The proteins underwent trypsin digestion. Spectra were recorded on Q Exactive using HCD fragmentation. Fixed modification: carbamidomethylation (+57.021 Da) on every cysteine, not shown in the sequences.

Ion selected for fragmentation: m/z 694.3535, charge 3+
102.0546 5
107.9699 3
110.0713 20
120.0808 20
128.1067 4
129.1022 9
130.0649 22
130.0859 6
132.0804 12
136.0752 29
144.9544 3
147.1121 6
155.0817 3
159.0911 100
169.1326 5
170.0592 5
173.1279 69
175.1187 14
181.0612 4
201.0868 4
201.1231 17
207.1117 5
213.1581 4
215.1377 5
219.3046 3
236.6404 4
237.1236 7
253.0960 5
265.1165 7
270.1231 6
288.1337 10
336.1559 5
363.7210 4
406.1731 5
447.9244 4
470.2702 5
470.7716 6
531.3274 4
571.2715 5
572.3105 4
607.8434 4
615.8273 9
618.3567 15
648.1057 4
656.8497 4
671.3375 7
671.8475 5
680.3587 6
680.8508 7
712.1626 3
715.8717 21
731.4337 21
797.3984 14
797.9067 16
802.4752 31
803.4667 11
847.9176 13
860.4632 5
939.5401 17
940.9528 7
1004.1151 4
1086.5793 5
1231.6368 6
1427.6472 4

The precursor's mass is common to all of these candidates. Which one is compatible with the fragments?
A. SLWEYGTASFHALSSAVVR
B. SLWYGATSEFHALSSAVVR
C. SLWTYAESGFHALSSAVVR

Option C.

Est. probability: 0.99
Peak annotations:
m/z 175.1187: y1 +R
m/z 531.3274: y5
m/z 618.3567: y6 +S
m/z 731.4337: y7 +L
m/z 802.4752: y8 +A
m/z 939.5401: y9 +H
m/z 470.2702: y9(2+)
m/z 572.3105: y11(2+) +GF
m/z 615.8273: y12(2+) +S
m/z 680.3587: y13(2+) +E
m/z 715.8717: y14(2+) +A
m/z 797.3984: y15(2+) +Y
m/z 847.9176: y16(2+) +T
m/z 940.9528: y17(2+) +W
m/z 201.1231: b2 +SL
m/z 671.3375: y13-H2O(2+)
m/z 671.8475: y13-NH3(2+)
m/z 173.1279: a2
m/z 201.0868: internal AE
m/z 237.1236: internal TY-CO
m/z 265.1165: internal TY
m/z 270.1231: internal WT-H2O
m/z 288.1337: internal WT
m/z 336.1559: internal TYA
m/z 102.0546: Imm-E
m/z 110.0713: Imm-H
m/z 120.0808: Imm-F
m/z 136.0752: Imm-Y
m/z 159.0911: Imm-W
m/z 797.9067: y15(2+) 13C